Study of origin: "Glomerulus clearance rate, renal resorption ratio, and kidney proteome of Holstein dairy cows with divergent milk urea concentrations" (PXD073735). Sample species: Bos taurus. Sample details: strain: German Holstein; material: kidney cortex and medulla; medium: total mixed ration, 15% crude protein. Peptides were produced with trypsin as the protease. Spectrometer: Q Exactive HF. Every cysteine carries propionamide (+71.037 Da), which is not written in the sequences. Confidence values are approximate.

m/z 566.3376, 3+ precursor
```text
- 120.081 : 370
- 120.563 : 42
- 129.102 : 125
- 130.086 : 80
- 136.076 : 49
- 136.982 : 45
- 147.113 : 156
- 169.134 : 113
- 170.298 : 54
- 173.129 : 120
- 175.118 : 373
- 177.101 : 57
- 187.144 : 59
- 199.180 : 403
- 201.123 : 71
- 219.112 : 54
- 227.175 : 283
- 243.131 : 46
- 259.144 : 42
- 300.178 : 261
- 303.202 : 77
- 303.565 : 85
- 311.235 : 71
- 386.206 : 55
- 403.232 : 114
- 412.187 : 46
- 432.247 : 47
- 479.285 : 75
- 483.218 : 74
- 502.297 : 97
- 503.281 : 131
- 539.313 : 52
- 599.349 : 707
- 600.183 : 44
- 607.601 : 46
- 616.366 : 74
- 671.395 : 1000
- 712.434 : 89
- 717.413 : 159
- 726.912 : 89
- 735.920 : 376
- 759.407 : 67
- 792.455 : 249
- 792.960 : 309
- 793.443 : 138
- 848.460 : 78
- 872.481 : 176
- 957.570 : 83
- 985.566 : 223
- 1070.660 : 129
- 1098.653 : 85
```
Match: ILEPGLNILIPVLDR with a sodium ion in place of a proton (+21.982 Da) (unlocalised) [probable]
From protein: Stomatin-like protein 2, mitochondrial (STOML2, Q32LL2) | Location: 58-72 | Taxon: Bos taurus | Precursor neutral mass: 1695.991 Da
Assignments:
  599.349 y5
  199.180 a2
  735.920 y13²⁺
  175.118 y1
  792.960 y14²⁺+i
  227.175 b2
  300.178 y5²⁺
  792.455 y14²⁺
  985.566 b9
  872.481 b8
  1070.660 a10
  403.232 y3
  502.297 y4
  726.912 y13-H2O²⁺
  712.434 y6
  1098.653 b10
  957.570 a9
  759.407 b7
  386.206 y3-NH3